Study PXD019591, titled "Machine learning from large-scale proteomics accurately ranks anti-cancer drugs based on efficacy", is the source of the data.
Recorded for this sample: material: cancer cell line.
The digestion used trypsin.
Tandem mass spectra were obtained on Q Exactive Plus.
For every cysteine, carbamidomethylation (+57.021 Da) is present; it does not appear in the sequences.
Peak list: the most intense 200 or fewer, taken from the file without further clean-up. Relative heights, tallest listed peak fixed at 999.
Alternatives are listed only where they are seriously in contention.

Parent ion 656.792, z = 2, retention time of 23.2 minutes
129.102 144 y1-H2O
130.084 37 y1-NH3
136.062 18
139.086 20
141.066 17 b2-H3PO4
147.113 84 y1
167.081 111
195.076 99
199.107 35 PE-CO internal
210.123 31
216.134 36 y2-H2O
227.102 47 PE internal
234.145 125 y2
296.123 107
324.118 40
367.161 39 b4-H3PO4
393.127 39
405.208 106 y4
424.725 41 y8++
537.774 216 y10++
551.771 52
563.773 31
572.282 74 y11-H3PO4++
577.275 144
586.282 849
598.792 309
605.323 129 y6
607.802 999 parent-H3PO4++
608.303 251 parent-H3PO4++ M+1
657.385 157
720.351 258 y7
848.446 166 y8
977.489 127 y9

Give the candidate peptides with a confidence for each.
AS(ph)PEKDSLGNSK
How sure: high
Next best: n/a

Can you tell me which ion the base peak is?
m/z 607.802 is assigned as parent-H3PO4++, that is, the whole peptide after loss of phosphoric acid.

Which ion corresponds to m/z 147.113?
m/z 147.113 is y1: the last residue (K), charge 1+.

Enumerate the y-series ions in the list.
y1, y2, y4, y6, y7, y8, y9 and y10.